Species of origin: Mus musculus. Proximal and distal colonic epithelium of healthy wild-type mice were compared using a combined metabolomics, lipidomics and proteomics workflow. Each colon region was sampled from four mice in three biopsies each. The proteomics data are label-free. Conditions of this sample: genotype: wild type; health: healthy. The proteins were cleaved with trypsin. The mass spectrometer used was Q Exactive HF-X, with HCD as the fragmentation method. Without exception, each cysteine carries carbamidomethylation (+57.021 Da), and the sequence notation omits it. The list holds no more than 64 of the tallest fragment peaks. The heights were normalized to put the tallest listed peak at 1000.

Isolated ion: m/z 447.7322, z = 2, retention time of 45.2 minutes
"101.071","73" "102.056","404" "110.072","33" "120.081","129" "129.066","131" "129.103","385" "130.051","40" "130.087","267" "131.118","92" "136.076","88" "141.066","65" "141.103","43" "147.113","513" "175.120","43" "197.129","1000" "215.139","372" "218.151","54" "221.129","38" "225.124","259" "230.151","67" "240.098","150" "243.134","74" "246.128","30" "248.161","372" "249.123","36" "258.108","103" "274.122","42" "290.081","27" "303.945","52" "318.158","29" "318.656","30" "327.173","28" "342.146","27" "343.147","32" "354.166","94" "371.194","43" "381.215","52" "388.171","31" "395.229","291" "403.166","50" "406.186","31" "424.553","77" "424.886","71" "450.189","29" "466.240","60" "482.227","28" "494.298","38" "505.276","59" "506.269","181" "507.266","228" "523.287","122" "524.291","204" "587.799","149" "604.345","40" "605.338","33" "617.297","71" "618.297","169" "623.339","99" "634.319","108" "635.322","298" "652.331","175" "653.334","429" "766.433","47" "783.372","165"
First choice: ELEQFTK
Chance of being right: 99%
Not ruled out: n/a
Formula: C40H63N9O14; Mass error: +0.4 ppm; Matched intensity: 49%; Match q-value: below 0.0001; Source protein: NADH dehydrogenase [ubiquinone] 1 beta subcomplex subunit 10 (Ndufb10, Q9DCS9); Taxon: Mus musculus; Measured neutral mass: 893.450 Da; Residues the ladder does not order: E1-L2
Explained peaks:
mz,ion
147.113,y1
248.161,y2
395.229,y3
523.287,y4
652.331,y5
243.134,b2
129.103,y1-H2O
130.087,y1-NH3
230.151,y2-H2O
505.276,y4-H2O
634.319,y5-H2O
318.158,y5-NH3^2+
225.124,b2-H2O
354.166,b3-H2O
482.227,b4-H2O
102.056,a1
215.139,a2
221.129,internal FT-CO
240.098,internal EQ-H2O
249.123,internal FT
258.108,internal EQ
371.194,internal LEQ
101.071,Q immonium
120.081,F immonium